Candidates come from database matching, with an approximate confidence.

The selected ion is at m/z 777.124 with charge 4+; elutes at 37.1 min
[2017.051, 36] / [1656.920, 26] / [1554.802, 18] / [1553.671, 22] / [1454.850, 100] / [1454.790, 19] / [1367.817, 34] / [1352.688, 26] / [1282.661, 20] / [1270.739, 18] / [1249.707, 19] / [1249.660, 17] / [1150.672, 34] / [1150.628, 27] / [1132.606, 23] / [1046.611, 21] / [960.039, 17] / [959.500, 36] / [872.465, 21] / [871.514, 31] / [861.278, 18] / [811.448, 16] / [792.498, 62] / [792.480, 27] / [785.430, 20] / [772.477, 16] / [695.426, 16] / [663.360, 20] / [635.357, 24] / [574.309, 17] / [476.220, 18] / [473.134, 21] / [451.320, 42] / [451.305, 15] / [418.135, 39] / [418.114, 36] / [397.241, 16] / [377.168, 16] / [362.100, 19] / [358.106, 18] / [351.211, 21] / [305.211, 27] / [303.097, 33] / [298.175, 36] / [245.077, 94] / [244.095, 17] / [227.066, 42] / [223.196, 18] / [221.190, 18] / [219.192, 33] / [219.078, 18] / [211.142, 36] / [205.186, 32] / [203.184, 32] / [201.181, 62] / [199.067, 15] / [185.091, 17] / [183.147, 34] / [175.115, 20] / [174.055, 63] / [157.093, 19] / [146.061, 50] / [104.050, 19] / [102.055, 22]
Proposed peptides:
- [+42.0106]-MEDMDQSPLVSSSSDSPPRPQPPFK[+304.2054]	0.99
PTMs: acetylation on the N-terminus and an iTRAQ 8-plex tag on K25
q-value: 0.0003
Protein's organism: Felis catus
Ion assignments: 102.06 -> Imm-E, 104.05 -> Imm-M, 146.06 -> a1, 174.06 -> b1, 298.18 -> internal-SPL, 303.10 -> b2, 305.21 -> whole tag, 351.21 -> internal-PPR, 362.10 -> internal-DMD, 397.24 -> internal-SPLV, 418.14 -> b3, 451.32 -> y1, 695.43 -> y3, 785.43 -> y11++, 792.50 -> y4, 861.28 -> b7-H2O, 872.47 -> y13++, 959.50 -> y15++, 1270.74 -> y8, 1367.82 -> y9, 1454.85 -> y10, 1656.92 -> y12, 2017.05 -> y16

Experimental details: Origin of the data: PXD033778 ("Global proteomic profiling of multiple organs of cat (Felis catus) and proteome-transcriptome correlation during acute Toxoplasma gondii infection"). The sample was taken from Felis catus. Tissue lysed in urea/thiourea, trypsin digestion, 8-plex iTRAQ labelling, SCX into 20 fractions, nanoLC on C18, TripleTOF 5600 data-dependent acquisition. Recorded for this sample: time: 7 days post-infection. The digest was prepared with trypsin. MS used: TripleTOF 5600.